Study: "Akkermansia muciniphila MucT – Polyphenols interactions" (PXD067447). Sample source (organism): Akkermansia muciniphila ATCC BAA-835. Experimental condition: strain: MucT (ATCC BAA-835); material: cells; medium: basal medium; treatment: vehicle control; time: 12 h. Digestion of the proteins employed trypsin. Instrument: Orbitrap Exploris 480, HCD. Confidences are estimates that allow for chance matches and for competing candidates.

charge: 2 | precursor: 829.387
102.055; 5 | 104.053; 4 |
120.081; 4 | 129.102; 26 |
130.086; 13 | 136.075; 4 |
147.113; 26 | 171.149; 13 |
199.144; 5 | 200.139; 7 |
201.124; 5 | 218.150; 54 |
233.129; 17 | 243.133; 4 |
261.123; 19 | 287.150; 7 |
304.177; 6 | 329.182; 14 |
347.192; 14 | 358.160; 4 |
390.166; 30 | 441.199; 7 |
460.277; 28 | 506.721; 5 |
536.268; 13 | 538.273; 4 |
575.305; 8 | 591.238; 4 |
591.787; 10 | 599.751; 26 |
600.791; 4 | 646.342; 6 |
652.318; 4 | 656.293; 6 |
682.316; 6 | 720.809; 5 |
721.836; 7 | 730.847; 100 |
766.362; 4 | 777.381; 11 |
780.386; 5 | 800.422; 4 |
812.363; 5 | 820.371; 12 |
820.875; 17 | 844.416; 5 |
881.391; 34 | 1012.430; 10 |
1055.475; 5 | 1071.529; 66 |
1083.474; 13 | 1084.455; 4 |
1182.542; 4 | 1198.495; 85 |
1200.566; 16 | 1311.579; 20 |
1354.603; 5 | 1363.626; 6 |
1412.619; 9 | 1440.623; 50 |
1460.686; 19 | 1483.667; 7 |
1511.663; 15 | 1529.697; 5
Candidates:
  FRYANNDMADLEAK | high, 99%
Mods: none | Molecular formula: C71H108N20O24S | Monoisotopic mass: 1656.7566 Da | Source protein: 2-amino-3-ketobutyrate coenzyme A ligase (kbl, B2ULD3) | Residues: 152-165 | Neutral mass: 1656.759 Da | Order not shown by the fragments: F1-R2, Y3-A4
Fragment annotation:
mz,ion
102.06,immonium E
104.05,immonium M
120.08,immonium F
129.10,y1-H2O
130.09,y1-NH3
136.08,immonium Y
147.11,y1
200.14,y2-H2O
201.12,y2-NH3
218.15,y2
243.13,internal LE
287.15,b2-NH3
304.18,b2
329.18,y3-H2O
347.19,y3
358.16,internal DLE
441.20,b7(2+)
460.28,y4
506.72,b8(2+)
538.27,b4
575.31,y5
591.24,b10-NH3(2+)
599.75,b10(2+)
646.34,y6
652.32,b5
656.29,b11(2+)
720.81,b12(2+)
766.36,b6
777.38,y7
820.88,precursor-NH3(2+)
881.39,b7
1012.43,b8
1055.48,a9
1083.47,b9
1198.50,b10
1311.58,b11
1354.60,y12
1412.62,a12
1440.62,b12
1483.67,a13
1511.66,b13